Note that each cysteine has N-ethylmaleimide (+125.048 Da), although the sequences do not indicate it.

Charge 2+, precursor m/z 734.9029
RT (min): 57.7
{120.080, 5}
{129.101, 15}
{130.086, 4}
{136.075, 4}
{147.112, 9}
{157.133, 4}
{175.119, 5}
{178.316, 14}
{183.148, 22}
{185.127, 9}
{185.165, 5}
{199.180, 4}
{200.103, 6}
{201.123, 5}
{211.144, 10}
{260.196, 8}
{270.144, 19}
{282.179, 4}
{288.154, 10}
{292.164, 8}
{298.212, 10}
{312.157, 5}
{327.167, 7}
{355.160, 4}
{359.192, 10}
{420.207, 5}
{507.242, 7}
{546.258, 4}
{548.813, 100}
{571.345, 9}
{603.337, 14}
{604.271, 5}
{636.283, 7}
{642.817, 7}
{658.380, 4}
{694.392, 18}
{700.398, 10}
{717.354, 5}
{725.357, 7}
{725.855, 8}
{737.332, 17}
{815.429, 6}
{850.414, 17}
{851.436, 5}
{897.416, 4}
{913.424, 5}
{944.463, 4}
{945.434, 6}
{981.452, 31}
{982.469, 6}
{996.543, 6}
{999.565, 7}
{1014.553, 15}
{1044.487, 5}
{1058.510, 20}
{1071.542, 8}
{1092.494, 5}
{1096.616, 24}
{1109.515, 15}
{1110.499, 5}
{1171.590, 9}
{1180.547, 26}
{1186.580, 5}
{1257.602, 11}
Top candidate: LAIINEDPTNGIAK - 99%
Elemental formula: C64H109N17O22
Intensity explained: 17%
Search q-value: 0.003
Measured neutral mass: 1467.791 Da
Peak assignments:
147.112,y1 +K
603.337,y6
700.398,y7 +P
815.429,y8 +D
944.463,y9 +E
1058.510,y10 +N
1171.590,y11 +I
185.127,b2 +LA
298.212,b3 +I
129.101,y1-H2O
130.086,y1-NH3
201.123,y2-NH3
157.133,a2

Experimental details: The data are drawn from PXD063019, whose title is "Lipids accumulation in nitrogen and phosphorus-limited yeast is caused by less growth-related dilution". Organisms in this study: Yarrowia lipolytica and Rhodotorula toruloides. Recorded for this sample: strain: IFO0880; material: cells; method: label-free data-dependent acquisition, Orbitrap Fusion Lumos. The peptides result from digestion with trypsin. Spectra were acquired by HCD fragmentation.